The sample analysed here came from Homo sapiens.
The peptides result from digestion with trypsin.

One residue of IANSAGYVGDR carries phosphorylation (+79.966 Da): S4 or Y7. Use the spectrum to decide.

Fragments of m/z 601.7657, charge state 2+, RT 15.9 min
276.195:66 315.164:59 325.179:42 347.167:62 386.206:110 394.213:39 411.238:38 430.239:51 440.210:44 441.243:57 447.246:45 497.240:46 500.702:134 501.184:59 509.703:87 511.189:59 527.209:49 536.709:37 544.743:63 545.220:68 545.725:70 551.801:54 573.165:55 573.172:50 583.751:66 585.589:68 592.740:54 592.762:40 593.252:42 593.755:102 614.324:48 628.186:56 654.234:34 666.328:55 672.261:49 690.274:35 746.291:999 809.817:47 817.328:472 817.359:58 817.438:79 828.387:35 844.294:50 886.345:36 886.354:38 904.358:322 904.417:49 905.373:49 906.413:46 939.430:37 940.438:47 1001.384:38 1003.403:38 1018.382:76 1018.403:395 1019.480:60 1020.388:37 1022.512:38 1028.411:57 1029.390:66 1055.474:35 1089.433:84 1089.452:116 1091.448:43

The site is Y7: IANSAGY(ph)VGDR. For b4+ at 386.206, y6+ at 746.291 and y7+ at 817.328, Y7 gives a match and placement on S4 gives none.

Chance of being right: 0.99
Ions assigned: y3+ = 347.167 | y6+ = 746.291 | y7+ = 817.328 | y8+ = 904.358 | y9+ = 1018.403 | y9++ = 509.703 | y10+ = 1089.433 | y10++ = 545.220 | b4+ = 386.206 | b10+ = 1028.411 | y8-H2O+ = 886.345 | y9-NH3+ = 1001.384 | y9-H2O++ = 500.702 | y9-NH3++ = 501.184 | y10-NH3++ = 536.709 | b5-NH3+ = 440.210 | b6-NH3+ = 497.240 | p-H2O++ = 592.762 | p-NH3++ = 593.252 | y10++ isotope = 545.725